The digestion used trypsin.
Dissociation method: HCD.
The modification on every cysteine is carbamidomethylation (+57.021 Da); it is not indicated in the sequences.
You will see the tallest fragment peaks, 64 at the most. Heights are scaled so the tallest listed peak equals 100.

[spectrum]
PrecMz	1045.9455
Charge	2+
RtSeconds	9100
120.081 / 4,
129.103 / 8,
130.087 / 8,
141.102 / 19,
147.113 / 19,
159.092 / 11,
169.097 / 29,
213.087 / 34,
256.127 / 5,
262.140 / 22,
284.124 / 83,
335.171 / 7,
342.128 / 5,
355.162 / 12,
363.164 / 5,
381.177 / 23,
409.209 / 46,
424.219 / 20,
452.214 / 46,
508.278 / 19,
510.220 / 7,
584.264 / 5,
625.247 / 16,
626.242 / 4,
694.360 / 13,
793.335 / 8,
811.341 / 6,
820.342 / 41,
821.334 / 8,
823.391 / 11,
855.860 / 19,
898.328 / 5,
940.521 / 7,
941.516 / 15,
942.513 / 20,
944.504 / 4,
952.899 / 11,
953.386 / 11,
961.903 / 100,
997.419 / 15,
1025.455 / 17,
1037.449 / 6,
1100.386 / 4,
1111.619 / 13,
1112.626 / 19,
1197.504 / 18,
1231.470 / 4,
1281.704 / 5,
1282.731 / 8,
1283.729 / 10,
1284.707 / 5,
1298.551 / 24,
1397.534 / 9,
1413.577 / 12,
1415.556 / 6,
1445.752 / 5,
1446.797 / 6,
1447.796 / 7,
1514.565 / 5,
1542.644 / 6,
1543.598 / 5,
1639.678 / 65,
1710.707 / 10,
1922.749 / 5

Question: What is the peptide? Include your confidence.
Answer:
1. PAPDAPEDTGDSDEWVFDK	0.99

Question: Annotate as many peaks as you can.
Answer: 120.081 (immonium F); 129.103 (y1-H2O); 130.087 (y1-NH3); 141.102 (a2); 147.113 (y1); 159.092 (immonium W); 169.097 (b2); 213.087 (int PD); 262.140 (y2); 284.124 (int APD); 342.128 (int PED); 355.162 (int APDA); 363.164 (b4-H2O); 381.177 (b4); 409.209 (y3); 424.219 (a5); 452.214 (b5); 508.278 (y4); 510.220 (int PDAPE); 625.247 (int PDAPED); 694.360 (y5); 793.335 (b8); 811.341 (y14-H2O²⁺); 820.342 (y14²⁺); 823.391 (y6); 855.860 (y15²⁺); 952.899 (y17-H2O²⁺); 953.386 (y17-NH3²⁺); 961.903 (y17²⁺); 997.419 (y18²⁺); 1025.455 (y8); 1197.504 (y10); 1298.551 (y11); 1397.534 (b14); 1413.577 (y12); 1639.678 (y14); 1710.707 (y15)